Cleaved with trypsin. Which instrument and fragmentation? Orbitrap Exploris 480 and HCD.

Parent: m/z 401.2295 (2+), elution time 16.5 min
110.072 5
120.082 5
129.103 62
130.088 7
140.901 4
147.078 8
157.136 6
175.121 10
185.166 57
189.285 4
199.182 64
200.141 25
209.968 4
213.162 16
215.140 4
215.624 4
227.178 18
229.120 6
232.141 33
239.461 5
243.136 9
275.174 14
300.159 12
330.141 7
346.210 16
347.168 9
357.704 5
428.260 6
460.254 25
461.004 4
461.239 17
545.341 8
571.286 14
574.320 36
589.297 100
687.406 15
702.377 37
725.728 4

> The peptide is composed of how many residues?
Residue count: 7.

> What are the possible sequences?
VLELDGR
ID confidence: 0.99

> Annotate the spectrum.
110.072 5 ?
120.082 5 ?
129.103 62 ?
130.088 7 ?
140.901 4 ?
147.078 8 ?
157.136 6 ?
175.121 10 y1
185.166 57 a2
189.285 4 ?
199.182 64 ?
200.141 25 ?
209.968 4 ?
213.162 16 b2
215.140 4 internal-LE-CO
215.624 4 ?
227.178 18 ?
229.120 6 internal-LD
232.141 33 y2
239.461 5 ?
243.136 9 internal-LE
275.174 14 ?
300.159 12 ?
330.141 7 y3-NH3
346.210 16 ?
347.168 9 y3
357.704 5 ?
428.260 6 ?
460.254 25 y4
461.004 4 ?
461.239 17 ?
545.341 8 ?
571.286 14 y5-H2O
574.320 36 ?
589.297 100 y5
687.406 15 ?
702.377 37 y6
725.728 4 ?

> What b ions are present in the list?
b2.

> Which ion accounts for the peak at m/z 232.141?
That peak, m/z 232.141, is y2: the last 2 residues (GR), charge 1+.